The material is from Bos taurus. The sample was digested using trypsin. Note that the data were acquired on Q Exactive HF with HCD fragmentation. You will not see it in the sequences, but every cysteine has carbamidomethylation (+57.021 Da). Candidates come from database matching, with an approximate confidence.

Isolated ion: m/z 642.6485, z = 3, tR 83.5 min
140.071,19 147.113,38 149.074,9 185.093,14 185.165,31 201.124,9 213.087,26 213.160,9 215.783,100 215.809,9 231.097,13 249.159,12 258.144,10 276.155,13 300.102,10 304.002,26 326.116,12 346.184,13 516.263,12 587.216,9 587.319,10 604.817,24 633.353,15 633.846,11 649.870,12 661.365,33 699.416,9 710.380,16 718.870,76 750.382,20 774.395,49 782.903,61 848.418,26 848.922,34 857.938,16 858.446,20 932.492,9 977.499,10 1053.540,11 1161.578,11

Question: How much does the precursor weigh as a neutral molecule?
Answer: Neutral mass = 3 × (m/z − 1.00728) = 1924.924 Da.

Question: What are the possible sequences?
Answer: ETMQDLNDRLASYLEK
How sure: 99%
Competing matches: none found

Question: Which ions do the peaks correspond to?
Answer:
  147.113 y1
  213.087 b2-18
  231.097 b2
  258.144 y2-18
  276.155 y2
  587.216 b5-18
  604.817 y10^2+
  661.365 y11^2+
  718.870 y12^2+
  774.395 y13-17^2+
  782.903 y13^2+
  848.418 y14^2+
  848.922 y14^2+ iso1

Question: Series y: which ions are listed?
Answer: y1, y2, y10, y11, y12, y13 and y14.

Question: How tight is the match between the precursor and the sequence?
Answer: The computed m/z is 642.6473; the error is therefore +1.9 ppm.

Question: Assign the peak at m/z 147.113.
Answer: The peak at m/z 147.113 comes from y1, that is, the last residue (K), charge 1+.

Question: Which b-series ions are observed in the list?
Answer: b2.